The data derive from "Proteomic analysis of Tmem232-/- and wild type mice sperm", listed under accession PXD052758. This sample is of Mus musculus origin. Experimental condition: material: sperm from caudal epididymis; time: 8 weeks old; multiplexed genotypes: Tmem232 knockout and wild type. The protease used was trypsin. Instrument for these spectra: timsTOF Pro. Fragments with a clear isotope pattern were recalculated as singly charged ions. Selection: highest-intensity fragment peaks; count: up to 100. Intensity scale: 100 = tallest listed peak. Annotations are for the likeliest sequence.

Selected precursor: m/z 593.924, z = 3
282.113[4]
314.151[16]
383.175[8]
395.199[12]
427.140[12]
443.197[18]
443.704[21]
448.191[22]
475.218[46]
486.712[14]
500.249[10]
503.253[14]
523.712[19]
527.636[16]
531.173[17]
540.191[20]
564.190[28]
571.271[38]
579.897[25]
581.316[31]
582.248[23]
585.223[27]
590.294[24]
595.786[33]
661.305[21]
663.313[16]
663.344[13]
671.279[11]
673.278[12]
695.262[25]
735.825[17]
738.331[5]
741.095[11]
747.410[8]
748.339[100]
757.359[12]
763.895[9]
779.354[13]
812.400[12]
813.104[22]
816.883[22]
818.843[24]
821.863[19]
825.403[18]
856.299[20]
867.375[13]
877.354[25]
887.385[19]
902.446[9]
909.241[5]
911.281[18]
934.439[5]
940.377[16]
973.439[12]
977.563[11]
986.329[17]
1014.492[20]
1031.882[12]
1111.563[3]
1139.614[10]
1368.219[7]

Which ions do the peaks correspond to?
475.218 -> y4 | 661.305 -> y5 +W | 748.339 -> y6 +S | 443.197 -> y7^2 +H | 486.712 -> y8^2 +S | 821.863 -> y14^2 | 695.262 -> b6 | 448.191 -> b8^2 +LS | 867.375 -> y7-18 | 877.354 -> b8-18

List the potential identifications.
HSSHDMLSHSWEGNR, 99%

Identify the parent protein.
Tight junction protein 2 (Tjp2, Q9Z0U1), residues 138 to 152.

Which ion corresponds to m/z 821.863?
The peak at m/z 821.863 belongs to y14^2, i.e. the last 14 residues (SSHDMLSHSWEGNR), charge 2+.

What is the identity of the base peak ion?
Identity of m/z 748.339: y6 - the last 6 residues (SWEGNR), charge 1+.

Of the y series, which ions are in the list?
y4, y5, y6, y7, y8 and y14.